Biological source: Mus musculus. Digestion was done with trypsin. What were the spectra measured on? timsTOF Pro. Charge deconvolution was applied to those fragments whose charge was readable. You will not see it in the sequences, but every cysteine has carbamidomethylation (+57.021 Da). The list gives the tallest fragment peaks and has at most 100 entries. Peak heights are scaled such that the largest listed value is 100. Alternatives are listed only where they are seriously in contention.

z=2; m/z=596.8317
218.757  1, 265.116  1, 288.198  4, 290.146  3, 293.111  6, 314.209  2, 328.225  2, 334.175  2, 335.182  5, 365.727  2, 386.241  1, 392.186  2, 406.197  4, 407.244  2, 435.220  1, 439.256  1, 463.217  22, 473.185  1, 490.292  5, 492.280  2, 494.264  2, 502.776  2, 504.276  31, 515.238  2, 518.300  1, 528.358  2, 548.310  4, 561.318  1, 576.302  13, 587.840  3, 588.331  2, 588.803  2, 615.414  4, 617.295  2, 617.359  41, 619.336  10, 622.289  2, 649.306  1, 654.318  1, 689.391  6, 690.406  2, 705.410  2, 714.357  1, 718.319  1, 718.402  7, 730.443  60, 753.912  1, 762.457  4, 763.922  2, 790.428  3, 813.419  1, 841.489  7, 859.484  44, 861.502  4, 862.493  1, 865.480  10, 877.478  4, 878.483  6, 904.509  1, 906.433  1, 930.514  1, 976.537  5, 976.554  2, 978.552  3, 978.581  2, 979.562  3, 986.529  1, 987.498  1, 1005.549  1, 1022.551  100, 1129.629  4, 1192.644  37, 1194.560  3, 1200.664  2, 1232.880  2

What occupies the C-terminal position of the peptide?
Arginine, i.e. R.

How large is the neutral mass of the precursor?
Evaluating 2 × (m/z − 1.00728) gives 1191.649 Da.

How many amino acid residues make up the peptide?
The peptide is 9 residues long.

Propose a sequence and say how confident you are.
  AVYELLK[+86.0368]DR (confidence 0.90)

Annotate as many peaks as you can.
290.146 [y2+]; 504.276 [y3+]; 617.359 [y4+]; 730.443 [y5+]; 365.727 [y5++]; 859.484 [y6+]; 1022.551 [y7+]; 561.318 [y8++]; 334.175 [b3+]; 463.217 [b4+]; 576.302 [b5+]; 689.391 [b6+]; 502.776 [y7-H2O++]; 435.220 [a4+]; 548.310 [a5+]; 265.116 [int(YE-CO)]; 293.111 [int(YE)]; 406.197 [int(YEL)]